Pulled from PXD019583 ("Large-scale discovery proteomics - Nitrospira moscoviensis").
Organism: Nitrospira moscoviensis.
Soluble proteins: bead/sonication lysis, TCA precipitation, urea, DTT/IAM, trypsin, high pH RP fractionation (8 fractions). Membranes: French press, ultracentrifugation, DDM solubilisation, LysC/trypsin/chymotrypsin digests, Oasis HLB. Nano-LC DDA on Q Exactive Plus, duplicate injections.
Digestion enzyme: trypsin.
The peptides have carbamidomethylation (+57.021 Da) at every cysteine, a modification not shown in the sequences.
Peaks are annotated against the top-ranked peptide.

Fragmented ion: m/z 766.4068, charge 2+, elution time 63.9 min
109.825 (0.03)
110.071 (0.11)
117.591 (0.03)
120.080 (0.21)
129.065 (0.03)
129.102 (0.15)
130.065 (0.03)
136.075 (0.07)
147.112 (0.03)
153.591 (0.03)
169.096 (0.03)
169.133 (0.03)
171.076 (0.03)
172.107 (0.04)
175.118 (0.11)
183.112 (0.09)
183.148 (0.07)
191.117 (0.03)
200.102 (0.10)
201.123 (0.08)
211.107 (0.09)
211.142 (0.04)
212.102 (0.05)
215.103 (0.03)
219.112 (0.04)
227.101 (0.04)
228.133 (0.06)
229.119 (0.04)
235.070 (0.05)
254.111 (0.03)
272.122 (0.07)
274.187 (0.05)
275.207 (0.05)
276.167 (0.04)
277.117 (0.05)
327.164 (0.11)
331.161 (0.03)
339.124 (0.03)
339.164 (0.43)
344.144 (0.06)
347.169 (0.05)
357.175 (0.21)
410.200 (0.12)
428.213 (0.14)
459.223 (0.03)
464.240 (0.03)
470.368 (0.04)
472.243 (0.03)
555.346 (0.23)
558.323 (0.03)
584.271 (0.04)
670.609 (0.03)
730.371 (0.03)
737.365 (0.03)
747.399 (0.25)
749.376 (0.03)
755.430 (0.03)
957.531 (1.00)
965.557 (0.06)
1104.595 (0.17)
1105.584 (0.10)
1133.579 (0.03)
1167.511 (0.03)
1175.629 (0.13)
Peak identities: 175.118: y1 +R | 276.167: y2 +T | 464.240: y4 +ST | 747.399: y7 +PSV | 957.531: y9 +PI | 1104.595: y10 +F | 1175.629: y11 +A | 229.119: b2 +EV | 357.175: b3 +Q | 428.213: b4 +A | 730.371: y7-NH3 | 211.107: b2-H2O | 339.164: b3-H2O | 410.200: b4-H2O | 201.123: a2 | 172.107: internal-QA-CO | 183.148: internal-PI-CO | 191.117: internal-AF-CO | 200.102: internal-QA | 211.142: internal-PI | 219.112: internal-AF | 228.133: internal-VQ | 347.169: internal-QAF | 120.080: immonium F
Call: EVQAFPIPSVSTTR - 99%
Molecular formula: C68H110N18O22; Calculated mass: 1530.8042 Da; Precursor mass error: -3.4 ppm; Bonds covered: 8 of 13; Protein: Putative Surface antigen D15 (NITMOv2_0725, A0A0K2G862); Termini: one end was not made by the enzyme; Residues the ladder does not order: E1-V2, P6-I7, P8-V10, S11-T12